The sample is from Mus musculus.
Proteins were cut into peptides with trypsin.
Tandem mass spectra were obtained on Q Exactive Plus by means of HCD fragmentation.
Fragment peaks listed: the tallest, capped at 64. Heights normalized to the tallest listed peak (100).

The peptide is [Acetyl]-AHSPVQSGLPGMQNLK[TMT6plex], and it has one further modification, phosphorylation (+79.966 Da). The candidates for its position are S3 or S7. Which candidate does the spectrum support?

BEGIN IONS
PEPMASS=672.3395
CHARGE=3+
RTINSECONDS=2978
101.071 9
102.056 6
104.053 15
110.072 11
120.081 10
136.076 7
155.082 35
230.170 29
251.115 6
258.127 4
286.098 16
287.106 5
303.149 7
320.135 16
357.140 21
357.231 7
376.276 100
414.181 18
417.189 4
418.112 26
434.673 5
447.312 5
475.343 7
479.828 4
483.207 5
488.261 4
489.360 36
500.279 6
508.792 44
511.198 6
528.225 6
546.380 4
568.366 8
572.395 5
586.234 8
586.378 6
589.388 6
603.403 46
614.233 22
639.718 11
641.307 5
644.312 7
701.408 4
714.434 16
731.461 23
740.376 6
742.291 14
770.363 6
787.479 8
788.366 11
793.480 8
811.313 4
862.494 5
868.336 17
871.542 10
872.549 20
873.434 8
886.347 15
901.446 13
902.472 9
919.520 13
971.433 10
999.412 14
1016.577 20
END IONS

What is seen for b3 at 418.112, b5 at 614.233 and b6 at 742.291 fits S3 and does not fit S7. Site: S3. Peptide: [Acetyl]-AHS[Phospho]PVQSGLPGMQNLK[TMT6plex].

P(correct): 0.99
Explained peaks:
101.071: Q immonium
104.053: M immonium
110.072: H immonium
155.082: PG internal
230.170: cleaved tag
251.115: b2
320.135: b3-H3PO4
376.276: y1
414.181: PGMQ internal
417.189: b4-H3PO4
418.112: b3
434.673: b8-H2O++
489.360: y2
500.279: y7-NH3++
508.792: y7++
528.225: PGMQN internal
586.234: a5
586.378: y3-NH3
603.403: y3
614.233: b5
641.307: PGMQNL internal
644.312: b6-H3PO4
714.434: y4-NH3
731.461: y4
742.291: b6
788.366: b8-H3PO4
811.313: b7-H2O
862.494: y5
868.336: b8-H2O
886.347: b8
901.446: b9-H3PO4
919.520: y6
1016.577: y7